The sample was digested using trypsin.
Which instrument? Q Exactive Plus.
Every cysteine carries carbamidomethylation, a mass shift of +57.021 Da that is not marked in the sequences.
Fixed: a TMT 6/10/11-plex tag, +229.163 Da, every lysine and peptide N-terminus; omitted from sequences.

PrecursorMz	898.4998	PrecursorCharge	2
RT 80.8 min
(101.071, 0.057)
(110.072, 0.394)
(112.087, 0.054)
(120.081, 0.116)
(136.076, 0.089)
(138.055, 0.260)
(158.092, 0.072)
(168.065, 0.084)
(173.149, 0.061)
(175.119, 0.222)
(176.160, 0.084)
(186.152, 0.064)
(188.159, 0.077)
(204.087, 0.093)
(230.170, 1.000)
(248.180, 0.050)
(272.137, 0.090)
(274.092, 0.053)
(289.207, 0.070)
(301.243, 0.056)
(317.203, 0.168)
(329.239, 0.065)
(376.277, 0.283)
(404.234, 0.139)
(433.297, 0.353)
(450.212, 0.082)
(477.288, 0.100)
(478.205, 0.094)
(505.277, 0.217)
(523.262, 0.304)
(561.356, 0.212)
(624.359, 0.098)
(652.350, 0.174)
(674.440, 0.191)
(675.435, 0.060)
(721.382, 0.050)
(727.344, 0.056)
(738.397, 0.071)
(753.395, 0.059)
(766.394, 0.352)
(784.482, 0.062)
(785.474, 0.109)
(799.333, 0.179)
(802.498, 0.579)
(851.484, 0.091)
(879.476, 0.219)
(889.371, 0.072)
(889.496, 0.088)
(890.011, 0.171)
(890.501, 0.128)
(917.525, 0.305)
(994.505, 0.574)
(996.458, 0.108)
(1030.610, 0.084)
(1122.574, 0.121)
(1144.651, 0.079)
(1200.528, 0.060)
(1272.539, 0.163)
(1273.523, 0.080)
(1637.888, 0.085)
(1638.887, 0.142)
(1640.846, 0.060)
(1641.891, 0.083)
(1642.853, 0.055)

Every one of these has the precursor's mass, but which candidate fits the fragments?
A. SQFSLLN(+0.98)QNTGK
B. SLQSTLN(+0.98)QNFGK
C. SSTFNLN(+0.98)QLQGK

SSTFNLN(+0.98)QLQGK, listed as C.

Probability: 99%
Peak annotations:
* 230.17 = tag ion
* 802.50 = y(5)
* 994.51 = b(7)
* 433.30 = y(2)
* 766.39 = b(5)
* 917.53 = y(6)
* 376.28 = y(1)
* 879.48 = b(6)
* 505.28 = b(3)
* 561.36 = y(3)
* 674.44 = y(4)
* 652.35 = b(4)
* 317.20 = b(1)
* 404.23 = b(2)
* 120.08 = immonium F
* 785.47 = y(5)-NH3
* 477.29 = a(3)
* 624.36 = a(4)
* 851.48 = a(6)
* 889.50 = precursor-H2O^2
* 1030.61 = y(7)
* 1144.65 = y(8)
* 738.40 = a(5)
* 289.21 = a(1)
* 101.07 = immonium Q